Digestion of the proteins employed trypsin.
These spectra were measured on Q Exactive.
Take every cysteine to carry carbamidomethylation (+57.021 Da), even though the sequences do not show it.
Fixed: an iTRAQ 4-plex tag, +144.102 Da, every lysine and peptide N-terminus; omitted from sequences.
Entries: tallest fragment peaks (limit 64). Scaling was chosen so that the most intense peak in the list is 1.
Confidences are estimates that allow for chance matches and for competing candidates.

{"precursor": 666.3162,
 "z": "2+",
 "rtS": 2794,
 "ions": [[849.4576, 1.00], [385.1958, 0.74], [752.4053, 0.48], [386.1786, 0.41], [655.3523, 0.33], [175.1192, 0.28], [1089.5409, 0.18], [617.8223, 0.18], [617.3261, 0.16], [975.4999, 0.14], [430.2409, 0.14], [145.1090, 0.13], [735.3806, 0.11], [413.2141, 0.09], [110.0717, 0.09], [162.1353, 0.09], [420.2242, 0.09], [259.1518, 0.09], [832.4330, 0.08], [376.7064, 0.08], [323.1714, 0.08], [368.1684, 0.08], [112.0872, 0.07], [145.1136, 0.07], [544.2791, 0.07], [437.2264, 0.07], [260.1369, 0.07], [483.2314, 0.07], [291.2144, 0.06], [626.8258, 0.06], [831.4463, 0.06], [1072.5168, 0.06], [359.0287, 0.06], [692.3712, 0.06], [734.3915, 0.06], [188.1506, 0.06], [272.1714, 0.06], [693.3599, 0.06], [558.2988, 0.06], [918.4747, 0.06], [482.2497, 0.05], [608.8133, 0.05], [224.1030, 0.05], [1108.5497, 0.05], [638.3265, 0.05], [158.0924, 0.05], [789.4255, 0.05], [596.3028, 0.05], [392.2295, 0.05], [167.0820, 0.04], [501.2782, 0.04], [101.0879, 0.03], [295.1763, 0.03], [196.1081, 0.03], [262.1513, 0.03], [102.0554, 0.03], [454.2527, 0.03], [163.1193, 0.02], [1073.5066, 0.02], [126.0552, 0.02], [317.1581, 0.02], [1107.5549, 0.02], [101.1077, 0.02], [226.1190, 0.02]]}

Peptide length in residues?
12 residues long.

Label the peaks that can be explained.
175.12 = y1, 262.15 = y2, 430.24 = y4, 501.28 = y5, 558.30 = y6, 655.35 = y7, 752.41 = y8, 376.71 = y8^2, 849.46 = y9, 259.15 = b1, 158.09 = y1-17, 413.21 = y4-17, 638.33 = y7-17, 734.39 = y8-18, 735.38 = y8-17, 831.45 = y9-18, 832.43 = y9-17, 918.47 = y10-98, 975.50 = y11-98, 385.20 = b3-98, 482.25 = b4-98, 617.33 = p-98^2, 226.12 = int PGA, 323.17 = int PPGA, 420.22 = int PPPGA, 112.09 = Imm-R-17, 145.11 = cleaved tag, 617.82 = p-98^2 iso1

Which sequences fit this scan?
NGS[Phospho]PPPGAPASR (prob. 99%)

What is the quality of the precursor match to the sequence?
m/z (calc) = 666.3149; error = +1.9 ppm.

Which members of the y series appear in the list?
y1, y2, y4, y5, y6, y7, y8 and y9.

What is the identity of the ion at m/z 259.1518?
m/z: 259.1518 | Ion: b1 | Description: the first residue (N), charge 1+